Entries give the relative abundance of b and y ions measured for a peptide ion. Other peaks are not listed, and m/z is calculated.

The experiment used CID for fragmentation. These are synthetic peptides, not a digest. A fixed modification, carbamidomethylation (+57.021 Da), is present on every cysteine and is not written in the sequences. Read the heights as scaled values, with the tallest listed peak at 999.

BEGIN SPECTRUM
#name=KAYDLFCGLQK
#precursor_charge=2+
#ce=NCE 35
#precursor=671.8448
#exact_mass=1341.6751
200.139,"30" <b2>; 275.171,"103" <y2>; 296.160,"5" <b5++>; 303.157,"9" <y5++>
363.203,"103" <b3>; 388.255,"51" <y3>; 433.234,"35" <y7++>; 445.277,"247" <y4>
478.221,"548" <b8++>; 478.230,"548" <b4>; 490.747,"10" <y8++>; 534.763,"58" <b9++>
572.279,"24" <y9++>; 591.314,"294" <b5>; 598.792,"23" <b10++>; 605.308,"473" <y5>
607.797,"100" <y10++>; 738.382,"252" <b6>; 752.376,"759" <y6>; 865.460,"999" <y7>
898.413,"215" <b7>; 955.434,"174" <b8>; 980.487,"494" <y8>; 1068.518,"551" <b9>
1143.550,"728" <y9>; 1196.577,"458" <b10>; 1214.587,"845" <y10>
END SPECTRUM

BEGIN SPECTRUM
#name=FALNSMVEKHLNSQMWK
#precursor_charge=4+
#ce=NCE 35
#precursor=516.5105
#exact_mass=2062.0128
147.113,"1" <y1>; 167.100,"1" <y2++>; 219.113,"126" <b2>; 232.620,"1" <y3++>
332.197,"16" <b3>; 333.192,"13" <y2>; 340.165,"3" <y5++>; 348.508,"1" <y8+++>
386.531,"7" <b10+++>; 391.206,"27" <y9+++>; 397.187,"4" <y6++>; 424.225,"10" <b11+++>
434.220,"6" <y10+++>; 446.240,"23" <b4>; 453.729,"32" <y7++>; 462.240,"28" <b12+++>
464.233,"18" <y3>; 467.243,"54" <y11+++>; 491.250,"13" <b13+++>; 510.763,"3" <b9++>
510.923,"1" <y12+++>; 522.258,"10" <y8++>; 533.272,"25" <b5>; 577.617,"6" <b15+++>
586.306,"42" <y9++>; 592.291,"7" <y4>; 635.834,"14" <b11++>; 639.643,"999" <b16+++>
650.827,"106" <y10++>; 664.312,"22" <b6>; 679.323,"29" <y5>; 692.856,"12" <b12++>
700.361,"128" <y11++>; 736.372,"6" <b13++>; 763.381,"2" <b7>; 765.881,"40" <y12++>
793.366,"28" <y6>; 800.401,"16" <b14++>; 809.397,"103" <y13++>; 866.419,"43" <y14++>
892.423,"2" <b8>; 906.450,"7" <y7>; 958.479,"1" <y16++>; 1020.518,"1" <b9>
1043.509,"7" <y8>; 1171.604,"1" <y9>; 1384.704,"1" <b12>; 1399.715,"1" <y11>
END SPECTRUM

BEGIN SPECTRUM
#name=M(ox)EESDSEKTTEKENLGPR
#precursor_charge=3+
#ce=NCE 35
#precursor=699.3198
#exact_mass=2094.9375
272.172,"18" <y2>; 277.085,"68" <b2>; 329.193,"76" <y3>; 343.185,"13" <y6++>
406.128,"103" <b3>; 407.233,"55" <y7++>; 442.277,"34" <y4>; 493.160,"19" <b4>
522.278,"33" <y9++>; 527.206,"29" <b9++>; 556.320,"89" <y5>; 572.801,"91" <y10++>
608.187,"83" <b5>; 636.849,"92" <y11++>; 642.251,"46" <b11++>; 685.363,"220" <y6>
744.886,"247" <y13++>; 802.400,"169" <y14++>; 813.458,"84" <y7>; 824.261,"49" <b7>
845.916,"791" <y15++>; 884.383,"37" <b15++>; 910.437,"999" <y16++>; 912.894,"28" <b16++>
942.500,"46" <y8>; 952.356,"8" <b8>; 961.420,"7" <b17++>; 974.958,"209" <y17++>
1043.548,"17" <y9>; 1053.404,"13" <b9>; 1144.596,"36" <y10>; 1154.452,"9" <b10>
1283.494,"22" <b11>
END SPECTRUM